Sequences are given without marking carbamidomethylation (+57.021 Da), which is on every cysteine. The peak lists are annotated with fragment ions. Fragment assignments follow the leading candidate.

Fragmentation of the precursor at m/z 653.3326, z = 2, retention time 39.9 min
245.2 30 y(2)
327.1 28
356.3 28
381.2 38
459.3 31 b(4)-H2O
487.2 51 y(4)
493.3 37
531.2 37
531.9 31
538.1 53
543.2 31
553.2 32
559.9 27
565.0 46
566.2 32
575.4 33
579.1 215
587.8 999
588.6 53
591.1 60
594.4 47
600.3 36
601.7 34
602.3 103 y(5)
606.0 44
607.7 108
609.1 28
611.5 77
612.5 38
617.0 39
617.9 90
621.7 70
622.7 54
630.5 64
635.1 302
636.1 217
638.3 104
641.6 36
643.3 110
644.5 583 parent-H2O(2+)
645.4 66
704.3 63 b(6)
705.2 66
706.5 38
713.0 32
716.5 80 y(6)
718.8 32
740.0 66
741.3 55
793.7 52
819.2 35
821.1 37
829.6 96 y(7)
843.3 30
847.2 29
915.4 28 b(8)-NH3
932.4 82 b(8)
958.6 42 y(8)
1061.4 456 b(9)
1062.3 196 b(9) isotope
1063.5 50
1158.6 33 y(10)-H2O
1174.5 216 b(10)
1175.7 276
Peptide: EFAELNDIEII (near certain)
Formula: C59H92N12O21
Precursor error: +0.5 ppm
Cleavages seen: 8 of 10
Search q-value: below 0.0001
Organism: Eubacterium limosum

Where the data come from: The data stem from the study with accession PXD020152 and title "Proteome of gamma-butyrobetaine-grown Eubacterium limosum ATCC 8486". In terms of species, the sample is from Eubacterium limosum. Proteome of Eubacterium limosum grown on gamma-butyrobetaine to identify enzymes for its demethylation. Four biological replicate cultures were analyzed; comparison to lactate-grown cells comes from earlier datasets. Recorded for this sample: strain: ATCC 8486; genome: CP019962.1; material: cells; treatment: gamma-butyrobetaine as growth substrate; dose: 50 mM; medium: defined anaerobic low salt medium. Digestion enzyme: trypsin. The peptides were measured on Orbitrap Fusion. Low-resolution MS/MS; allow 0.5 m/z on fragment masses.